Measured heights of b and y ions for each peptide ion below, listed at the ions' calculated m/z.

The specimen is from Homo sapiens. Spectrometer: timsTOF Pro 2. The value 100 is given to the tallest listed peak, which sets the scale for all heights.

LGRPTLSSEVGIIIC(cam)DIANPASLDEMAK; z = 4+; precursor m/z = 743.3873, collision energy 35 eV
605.8431(100) b12++
812.4625(89) b8+
961.4659(82) y9+
856.4560(80) b16++
520.7904(64) b10++
1075.5088(63) y10+
662.3852(61) b13++
1210.6790(60) b12+
864.4131(57) y8+
793.3760(50) y7+
1097.5950(49) b11+
549.3011(46) b11++
638.3984(42) b6+
1534.6876(42) y14+
725.4305(41) b7+
471.2562(38) b9++
941.5051(38) b9+
1146.5459(27) y11+

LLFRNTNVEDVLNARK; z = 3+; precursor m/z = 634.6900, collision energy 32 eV
815.4734(100) y7+
601.3780(84) y5+
859.4785(75) b7+
488.2939(56) y4+
700.4464(56) y6+
544.2984(44) b9++
472.7616(42) y8++
522.2958(41) y9++
644.3879(37) b5+
408.2403(36) y7++
1043.5844(35) y9+
838.4474(35) y14++
301.1927(34) y5++
629.8411(31) y11++
350.7269(30) y6++
1202.6165(29) b10+
303.2139(29) y2+
601.8118(28) b10++
651.3461(27) b11++
227.1754(27) b2+
373.2214(26) b6++
374.2510(24) y3+
530.3449(23) b4+
944.5160(20) y8+
958.5469(20) b8+
430.2429(19) b7++
1301.6848(19) b11+
479.7771(18) b8++
878.4786(18) b15++
374.2438(16) b3+
745.4355(15) b6+
1087.5895(6) b9+
1157.6273(5) y10+

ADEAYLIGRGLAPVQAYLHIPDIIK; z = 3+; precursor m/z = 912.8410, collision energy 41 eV
981.0702(100) y18++
418.2554(73) y7++
556.3292(64) y9++
1020.0391(58) b19++
316.1139(55) b3+
585.3607(54) y5+
387.1510(52) b4+
835.5036(50) y7+
1037.6122(49) y19++
789.4561(48) y14++
474.7975(46) y8++
523.7669(46) b10++
1159.6106(43) b11+
698.4447(42) y6+
663.2985(41) b6+
1076.5811(41) b20++
550.2144(40) b5+
664.3539(33) b13++
655.8770(33) y11++
894.9676(33) b17++
1295.7051(31) b24++
1182.6881(31) y10+
1230.6477(29) b12+
1111.6510(26) y9+
777.9174(24) b15++
713.8881(24) b14++
776.3825(24) b7+
989.5051(24) b9+
260.1969(24) y2+
1239.1630(24) b23++
1046.5265(23) b10+
1094.1543(22) y20++
1182.6210(21) b22++
373.2809(20) y3+
1506.8679(20) y13+
1310.7467(19) y11+
948.5877(15) y8+
753.9376(15) y13++